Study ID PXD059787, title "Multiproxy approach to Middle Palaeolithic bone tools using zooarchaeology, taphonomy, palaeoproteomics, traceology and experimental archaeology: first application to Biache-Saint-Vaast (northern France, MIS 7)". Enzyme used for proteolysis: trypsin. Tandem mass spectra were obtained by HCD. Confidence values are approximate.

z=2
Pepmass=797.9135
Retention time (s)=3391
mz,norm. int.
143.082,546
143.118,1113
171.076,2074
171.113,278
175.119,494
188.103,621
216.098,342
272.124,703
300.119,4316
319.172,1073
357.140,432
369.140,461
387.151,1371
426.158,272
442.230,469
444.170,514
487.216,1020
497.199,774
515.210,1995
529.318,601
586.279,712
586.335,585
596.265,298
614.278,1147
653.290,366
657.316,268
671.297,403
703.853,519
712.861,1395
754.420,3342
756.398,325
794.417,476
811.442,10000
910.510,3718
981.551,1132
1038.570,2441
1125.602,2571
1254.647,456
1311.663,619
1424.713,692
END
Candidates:
1. GLP(+15.99)GESGAVGPAGPIGSR (probable)
Modified residues: oxidation on P3
Theoretical neutral mass: 1593.8111 Da
Mass error: +0.9 ppm
Explained intensity: 87%
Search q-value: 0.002
Precursor neutral mass: 1593.812 Da
Identified fragments:
internal-P(+15.99)G-CO	143.082
a2+	143.118
internal-P(+15.99)G	171.076
b2+	171.113
y1+	175.119
internal-SGA	216.098
internal-P(+15.99)GE	300.119
y3+	319.172
internal-P(+15.99)GES	387.151
internal-P(+15.99)GESG	444.170
internal-P(+15.99)GESGA	515.210
a7+	586.279
y6+	586.335
b7-H2O+	596.265
b7+	614.278
y16-H2O++	703.853
y16++	712.861
y8+	754.420
y9-NH3+	794.417
y9+	811.442
y10+	910.510
y11+	981.551
y12+	1038.570
y13+	1125.602
y14+	1254.647
y15+	1311.663
y16+	1424.713